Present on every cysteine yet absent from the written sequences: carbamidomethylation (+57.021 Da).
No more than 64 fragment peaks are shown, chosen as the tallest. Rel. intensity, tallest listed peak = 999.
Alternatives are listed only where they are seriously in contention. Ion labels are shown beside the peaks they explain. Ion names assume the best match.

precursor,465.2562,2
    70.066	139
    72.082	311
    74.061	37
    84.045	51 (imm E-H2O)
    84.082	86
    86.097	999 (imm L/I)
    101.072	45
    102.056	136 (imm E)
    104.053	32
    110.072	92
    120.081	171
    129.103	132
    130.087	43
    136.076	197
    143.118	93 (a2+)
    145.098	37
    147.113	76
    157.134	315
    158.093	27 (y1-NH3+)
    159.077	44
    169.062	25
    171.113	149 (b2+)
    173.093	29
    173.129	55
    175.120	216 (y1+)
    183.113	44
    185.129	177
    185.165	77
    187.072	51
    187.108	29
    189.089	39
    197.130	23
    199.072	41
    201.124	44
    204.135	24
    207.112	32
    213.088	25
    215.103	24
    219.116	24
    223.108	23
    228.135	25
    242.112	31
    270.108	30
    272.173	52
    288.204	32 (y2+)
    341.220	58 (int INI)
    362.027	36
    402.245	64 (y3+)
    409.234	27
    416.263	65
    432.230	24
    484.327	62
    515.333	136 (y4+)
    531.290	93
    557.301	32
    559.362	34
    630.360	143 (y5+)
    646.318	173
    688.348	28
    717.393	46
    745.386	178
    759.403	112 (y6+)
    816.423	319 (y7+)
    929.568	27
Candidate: LGEDINIR
Certainty: firm, 99%
Runners-up: none in contention
Modified residues: none
Formula: C39H68N12O14
Calculated monoisotopic mass: 928.4978 Da
Mass error: +0.1 ppm
Cleavages seen: 7 of 7
Protein match: Vacuolar protein sorting-associated protein (SMACR_09548, A0A8S8ZY54)
Location: 2342-2349

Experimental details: The sample is from Sordaria macrospora. Conditions of this sample: material: mycelium; medium: Sordaria Westergaard's medium with 50 nM biotin and 40 mg/L arginine; time: 4 days growth; treatment: biotin boost 10 µM, 30 min; extract: biotin affinity purification (Strep-Tactin). Proteolysis was carried out with trypsin. Tandem mass spectra were obtained on Q Exactive HF. Charge deconvolution was applied to those fragments whose charge was readable.